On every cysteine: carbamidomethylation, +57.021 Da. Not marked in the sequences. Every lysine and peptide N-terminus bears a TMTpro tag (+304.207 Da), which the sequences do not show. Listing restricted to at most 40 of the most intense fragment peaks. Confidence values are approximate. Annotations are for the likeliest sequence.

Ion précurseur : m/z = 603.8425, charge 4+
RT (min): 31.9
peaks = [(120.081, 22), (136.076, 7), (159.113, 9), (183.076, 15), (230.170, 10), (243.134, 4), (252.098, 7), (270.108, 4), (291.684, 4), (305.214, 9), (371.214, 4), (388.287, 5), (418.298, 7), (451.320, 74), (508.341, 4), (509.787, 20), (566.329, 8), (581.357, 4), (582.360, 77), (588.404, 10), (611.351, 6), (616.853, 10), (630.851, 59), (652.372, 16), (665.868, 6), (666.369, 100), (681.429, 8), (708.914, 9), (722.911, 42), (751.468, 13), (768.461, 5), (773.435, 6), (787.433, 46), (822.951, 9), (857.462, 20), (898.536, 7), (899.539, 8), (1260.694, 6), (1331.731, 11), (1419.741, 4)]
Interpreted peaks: 451.320 is y1 +K; 582.360 is y2 +M; 291.684 is y2++; 681.429 is y3 +V; 768.461 is y4 +S; 509.787 is b6++; 566.329 is b7++ +I; 1260.694 is b8 +E; 630.851 is b8++; 1331.731 is b9 +A; 666.369 is b9++; 722.911 is b10++ +I; 787.433 is b11++ +E; 822.951 is b12++ +A; 857.462 is b13-H2O++; 243.134 is internal-IE; 305.214 is whole tag
Proposed peptide: TIRPMDIEAIEASVMK, 98%
Modified residues: only the fixed ones | Chemical formula: C93[13C]14H184N22[15N]4O31S2 | Backbone bonds with an ion: 10 of 15 | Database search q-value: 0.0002 | Protein match: Pyruvate dehydrogenase E1 component subunit beta, mitochondrial (Pdhb, Q9D051) | Position in protein: 270-285 | Organism: Mus musculus | Precursor neutral mass: 2411.341 Da

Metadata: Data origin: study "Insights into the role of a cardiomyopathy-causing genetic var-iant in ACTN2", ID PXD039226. In terms of species, the sample is from Mus musculus. The study asks how the cardiomyopathy-causing Actn2 p.Met228Thr missense variant affects the developing heart, using homozygous mouse embryos, which die before birth. Ventricles from wild-type and homozygous E15.5 embryos (6 per group) were compared by TMT-labelled quantitative proteomics, multiplexed in a single run. Recorded for this sample: strain: C57BL/6J; material: embryonic heart ventricle; time: embryonic day 15.5; multiplexed genotypes: wild type and homozygous Actn2 p.Met228Thr (6 each). Cleavage enzyme: trypsin. Source instrument: Q Exactive HF.